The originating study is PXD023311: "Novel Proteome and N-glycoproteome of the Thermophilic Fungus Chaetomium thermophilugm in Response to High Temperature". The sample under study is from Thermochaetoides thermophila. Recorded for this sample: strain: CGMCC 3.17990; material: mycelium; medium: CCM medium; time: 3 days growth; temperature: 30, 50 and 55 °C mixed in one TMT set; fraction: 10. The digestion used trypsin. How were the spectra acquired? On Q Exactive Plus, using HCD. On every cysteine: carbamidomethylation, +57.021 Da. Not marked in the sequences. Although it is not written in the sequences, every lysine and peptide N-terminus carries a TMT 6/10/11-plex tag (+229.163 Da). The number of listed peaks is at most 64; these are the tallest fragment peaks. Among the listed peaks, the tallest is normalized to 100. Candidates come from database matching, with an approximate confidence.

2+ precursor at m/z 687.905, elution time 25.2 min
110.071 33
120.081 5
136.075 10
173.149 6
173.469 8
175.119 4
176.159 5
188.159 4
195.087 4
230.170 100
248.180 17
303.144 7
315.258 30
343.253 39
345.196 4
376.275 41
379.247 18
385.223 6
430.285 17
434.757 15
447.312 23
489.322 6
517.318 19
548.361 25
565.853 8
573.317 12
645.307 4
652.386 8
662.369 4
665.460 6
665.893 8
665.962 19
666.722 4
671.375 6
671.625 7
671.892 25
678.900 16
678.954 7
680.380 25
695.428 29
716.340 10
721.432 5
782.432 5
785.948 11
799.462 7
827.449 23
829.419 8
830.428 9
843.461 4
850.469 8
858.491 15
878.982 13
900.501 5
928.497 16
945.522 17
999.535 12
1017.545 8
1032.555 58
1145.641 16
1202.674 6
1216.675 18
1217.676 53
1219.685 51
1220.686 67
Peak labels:
ion	m/z
y1 +K	376.275
y2 +A	447.312
y3 +T	548.361
y4 +F	695.428
y5 +Y	858.491
y6 +S	945.522
y7 +S	1032.555
b1 +I	343.253
b2 +S	430.285
b3 +S	517.318
b4 +Y	680.380
b5 +F	827.449
b6 +T	928.497
b7 +A	999.535
b4-H2O	662.369
a1	315.258
a3	489.322
a4	652.386
a6	900.501
parent-H2O^2+	678.900
imm(F)	120.081
imm(Y)	136.075
whole tag	230.170
Proposed sequence: ISSYFTAK, confident
Mods: only the fixed ones
Formula: C59[13C]8H105N11[15N]2O17
Monoisotopic mass: 1373.7960 Da
Bond coverage: 7 of 7
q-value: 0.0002
Organism: Chaetomium thermophilum
Observed mass: 1373.795 Da
Order not fixed by the main ion series: none